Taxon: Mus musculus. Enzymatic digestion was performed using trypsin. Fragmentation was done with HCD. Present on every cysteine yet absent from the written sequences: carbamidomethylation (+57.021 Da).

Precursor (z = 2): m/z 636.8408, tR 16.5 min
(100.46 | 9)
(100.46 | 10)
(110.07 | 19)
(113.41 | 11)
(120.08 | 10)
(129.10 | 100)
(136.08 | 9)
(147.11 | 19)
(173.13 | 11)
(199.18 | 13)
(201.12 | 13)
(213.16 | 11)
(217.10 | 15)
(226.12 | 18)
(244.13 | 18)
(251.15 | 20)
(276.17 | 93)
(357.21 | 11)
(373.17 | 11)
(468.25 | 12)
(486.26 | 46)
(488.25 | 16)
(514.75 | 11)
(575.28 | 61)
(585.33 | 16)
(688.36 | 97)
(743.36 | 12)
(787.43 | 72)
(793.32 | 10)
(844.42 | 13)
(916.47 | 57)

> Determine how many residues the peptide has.
A total of 11 residues.

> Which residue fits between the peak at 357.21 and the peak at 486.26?
Spacing 129.05 -> glutamate (E), residue mass 129.04.

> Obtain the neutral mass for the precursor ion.
1271.667 Da, which is the difference m/z − 1.00728 multiplied by 2.

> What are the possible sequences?
IDKEVISPDTR [99%]

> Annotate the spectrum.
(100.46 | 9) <?>
(100.46 | 10) <?>
(110.07 | 19) <?>
(113.41 | 11) <?>
(120.08 | 10) <?>
(129.10 | 100) <?>
(136.08 | 9) <?>
(147.11 | 19) <?>
(173.13 | 11) <?>
(199.18 | 13) <?>
(201.12 | 13) <a2>
(213.16 | 11) <VI internal>
(217.10 | 15) <?>
(226.12 | 18) <?>
(244.13 | 18) <DK internal>
(251.15 | 20) <?>
(276.17 | 93) <y2>
(357.21 | 11) <b3>
(373.17 | 11) <DKE internal>
(468.25 | 12) <b4-18>
(486.26 | 46) <b4>
(488.25 | 16) <y4>
(514.75 | 11) <?>
(575.28 | 61) <y5>
(585.33 | 16) <b5>
(688.36 | 97) <y6>
(743.36 | 12) <?>
(787.43 | 72) <y7>
(793.32 | 10) <?>
(844.42 | 13) <?>
(916.47 | 57) <y8>